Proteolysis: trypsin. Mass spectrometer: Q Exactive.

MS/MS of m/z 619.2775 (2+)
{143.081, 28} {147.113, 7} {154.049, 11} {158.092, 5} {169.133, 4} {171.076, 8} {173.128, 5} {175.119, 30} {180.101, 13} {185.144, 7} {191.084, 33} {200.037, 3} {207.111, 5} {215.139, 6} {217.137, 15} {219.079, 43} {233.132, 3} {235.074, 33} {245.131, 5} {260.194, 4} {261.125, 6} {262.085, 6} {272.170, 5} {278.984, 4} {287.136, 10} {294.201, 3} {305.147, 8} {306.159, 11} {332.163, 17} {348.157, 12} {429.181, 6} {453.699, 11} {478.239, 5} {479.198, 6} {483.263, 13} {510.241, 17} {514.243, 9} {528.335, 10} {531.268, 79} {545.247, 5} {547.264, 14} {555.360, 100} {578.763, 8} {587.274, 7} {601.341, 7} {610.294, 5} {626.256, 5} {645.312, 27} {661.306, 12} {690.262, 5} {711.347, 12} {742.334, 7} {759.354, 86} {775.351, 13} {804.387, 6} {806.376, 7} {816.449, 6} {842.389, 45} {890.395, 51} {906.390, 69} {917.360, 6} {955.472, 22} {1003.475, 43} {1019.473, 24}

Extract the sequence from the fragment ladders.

Taking the precursor at m/z 619.2775 with its charge of 2+, we get a neutral mass of 1236.540 Da.

y series, reading in from the C-terminus, initial value water plus a proton (19.018):
y1 175.119: +156.101 = R
y2 306.159: +131.040 = M
y4 531.268: +225.109 = a gap consistent with P + Q
y5 645.312: +114.044 = N
y6 759.354: +114.042 = N
y7 906.390: +147.036 = M(+15.99)
y8 1019.473: +113.083 = L/I
From the end of the y ladder to the whole peptide (MH+): 218.07 = a gap consistent with A + M(+15.99), or M + S

The b series goes from the N-terminus, and its starting value is a proton (1.007):
b2 219.079: +218.072 = a gap consistent with A + M(+15.99), or M + S
b3 332.163: +113.084 = L/I
b4 479.198: +147.035 = M(+15.99)

Putting the steps together: [218.072]LM(+15.99)NN[225.109]MR. This is not a full sequence. I and L are not distinguished.

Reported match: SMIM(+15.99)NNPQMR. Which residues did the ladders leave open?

SM accounts for the 218.072 gap (calc. 218.073).
PQ accounts for the 225.109 gap (calc. 225.111).
Total: 1236.541 Da calculated, 1236.540 Da from the precursor.

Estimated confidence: secure, 99%
Peak assignments: y1-NH3 (158.092) | y1 (175.119) | a2 (191.084) | MI-CO internal (217.137) | b2 (219.079) | IM(+15.99)-CO internal (233.132) | MI internal (245.131) | IM(+15.99) internal (261.125) | M(+15.99)N internal (262.085) | y2 (306.159) | b3 (332.163) | y7 2+ (453.699) | y8-CH4SO 2+ (478.239) | b4 (479.198) | y8 2+ (510.241) | y4-NH3 (514.243) | y4 (531.268) | p-CH4SO 2+ (587.274) | y5 (645.312) | b6-NH3 (690.262) | y6-NH3 (742.334) | y6 (759.354) | y7-CH4SO (842.389) | y7 (906.390) | y8-CH4SO (955.472) | y8 (1019.473)